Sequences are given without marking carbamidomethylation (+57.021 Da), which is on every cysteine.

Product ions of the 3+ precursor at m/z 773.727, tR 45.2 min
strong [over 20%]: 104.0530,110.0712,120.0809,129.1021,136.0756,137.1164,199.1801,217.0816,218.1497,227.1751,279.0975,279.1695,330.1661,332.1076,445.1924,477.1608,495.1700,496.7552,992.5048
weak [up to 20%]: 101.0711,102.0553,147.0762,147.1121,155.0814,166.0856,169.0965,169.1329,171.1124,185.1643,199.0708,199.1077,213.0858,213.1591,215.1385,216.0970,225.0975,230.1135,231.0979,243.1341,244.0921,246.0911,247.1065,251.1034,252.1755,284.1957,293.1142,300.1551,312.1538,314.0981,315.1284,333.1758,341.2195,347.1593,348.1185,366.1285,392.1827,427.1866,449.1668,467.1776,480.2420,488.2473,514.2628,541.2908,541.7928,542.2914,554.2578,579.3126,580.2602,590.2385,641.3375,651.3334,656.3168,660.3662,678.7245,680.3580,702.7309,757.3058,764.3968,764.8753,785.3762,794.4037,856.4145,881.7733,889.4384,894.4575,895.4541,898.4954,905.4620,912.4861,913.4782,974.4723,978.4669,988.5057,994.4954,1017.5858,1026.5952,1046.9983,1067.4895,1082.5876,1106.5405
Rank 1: LIGDAAKN[+0.9840]QVAMNPTNTVFDAK 55% or LIGDAAKNQ[+0.9840]VAMNPTNTVFDAK 45%
Too few site-determining ions to place the modification firmly.
Organism: Homo sapiens
Precursor neutral mass: 2318.159 Da
Matched peaks under the best match:
imm. Q: 101.0711
imm. M: 104.0530
imm. F: 120.0809
y1-H2O: 129.1021
y1: 147.1121
a2: 199.1801
y2: 218.1497
b2: 227.1751
GDA internal: 244.0921
b3: 284.1957
GDAA internal: 315.1284
y3: 333.1758
y4: 480.2420
y9-NH3++: 488.2473
y9++: 496.7552
b6: 541.2908
b11++: 541.7928
y5: 579.3126
y6: 680.3580
y7: 794.4037
b9-H2O: 894.4575
y8: 895.4541
b9: 912.4861
y9: 992.5048
y20++: 1046.9983
b11: 1082.5876
y10: 1106.5405

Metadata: Taxonomy: Homo sapiens. Experimental condition: material: cell lysate; method: SILAC, Q Exactive; silac pair: MCF-10A vs MCF-7. Digest: trypsin. Precursors were fragmented using HCD.